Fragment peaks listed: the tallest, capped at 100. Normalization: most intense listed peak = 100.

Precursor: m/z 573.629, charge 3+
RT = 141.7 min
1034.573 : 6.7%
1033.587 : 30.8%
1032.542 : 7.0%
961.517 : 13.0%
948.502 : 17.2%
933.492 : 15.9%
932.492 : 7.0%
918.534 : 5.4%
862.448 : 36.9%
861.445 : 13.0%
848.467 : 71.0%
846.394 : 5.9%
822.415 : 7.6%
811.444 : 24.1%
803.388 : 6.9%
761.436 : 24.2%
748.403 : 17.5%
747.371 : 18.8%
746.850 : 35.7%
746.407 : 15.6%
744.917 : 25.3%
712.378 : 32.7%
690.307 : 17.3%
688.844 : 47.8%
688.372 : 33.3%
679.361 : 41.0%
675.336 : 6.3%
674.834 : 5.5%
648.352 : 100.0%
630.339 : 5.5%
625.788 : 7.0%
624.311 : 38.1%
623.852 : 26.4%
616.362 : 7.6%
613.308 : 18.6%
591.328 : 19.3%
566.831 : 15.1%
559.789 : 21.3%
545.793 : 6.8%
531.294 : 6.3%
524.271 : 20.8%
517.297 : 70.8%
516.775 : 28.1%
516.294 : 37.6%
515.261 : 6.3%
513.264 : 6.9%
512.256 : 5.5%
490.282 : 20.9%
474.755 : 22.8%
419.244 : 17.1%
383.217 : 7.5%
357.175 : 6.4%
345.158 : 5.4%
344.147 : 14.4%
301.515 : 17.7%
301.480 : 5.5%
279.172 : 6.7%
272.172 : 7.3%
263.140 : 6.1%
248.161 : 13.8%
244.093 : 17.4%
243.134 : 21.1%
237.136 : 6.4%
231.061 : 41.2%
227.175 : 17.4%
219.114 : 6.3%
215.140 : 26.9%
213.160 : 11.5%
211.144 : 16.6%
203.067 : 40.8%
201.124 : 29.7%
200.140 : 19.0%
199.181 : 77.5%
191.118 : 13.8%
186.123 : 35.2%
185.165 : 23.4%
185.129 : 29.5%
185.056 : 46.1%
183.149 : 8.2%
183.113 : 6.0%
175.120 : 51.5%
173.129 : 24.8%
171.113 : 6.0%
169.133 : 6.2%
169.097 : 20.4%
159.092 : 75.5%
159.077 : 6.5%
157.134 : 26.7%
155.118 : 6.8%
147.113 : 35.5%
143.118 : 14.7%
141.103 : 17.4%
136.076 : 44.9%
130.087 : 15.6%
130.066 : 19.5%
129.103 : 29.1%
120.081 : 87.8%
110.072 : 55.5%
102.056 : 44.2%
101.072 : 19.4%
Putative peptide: DDLENVK(cam)SLGTALMR, probability 90%
Modifications: carbamidomethylation on K7
Formula: C71H123N21O26S
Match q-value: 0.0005
Species: Gallus gallus
Observed mass: 1717.865 Da
Residues whose order the peaks leave open: L13-M14
Ion assignments:
immonium E	102.056
y1	175.120
a2	203.067
b2	231.061
b3	344.147
int. LEN	357.175
y3	419.244
y4	490.282
y9^2	517.297
y10^2	566.831
y5	591.328
y11^2	623.852
y6-18	630.339
y6	648.352
y12^2	688.372
y13^2	744.917
y7	761.436
y8	848.467
y9	1033.587

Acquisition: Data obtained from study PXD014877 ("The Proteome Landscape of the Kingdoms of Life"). Automated in-StageTip (PreOmics iST) lysis, reduction and alkylation at 95 °C, trypsin/LysC digestion; eukaryotic peptides fractionated into 8 high-pH reversed-phase fractions; nanoLC on uPAC micropillar columns, label-free DDA on Q Exactive HF-X. Conditions of this sample: organism: Gallus gallus; fraction: high-pH fraction 7. The protease used was trypsin. The spectra were recorded with HCD fragmentation.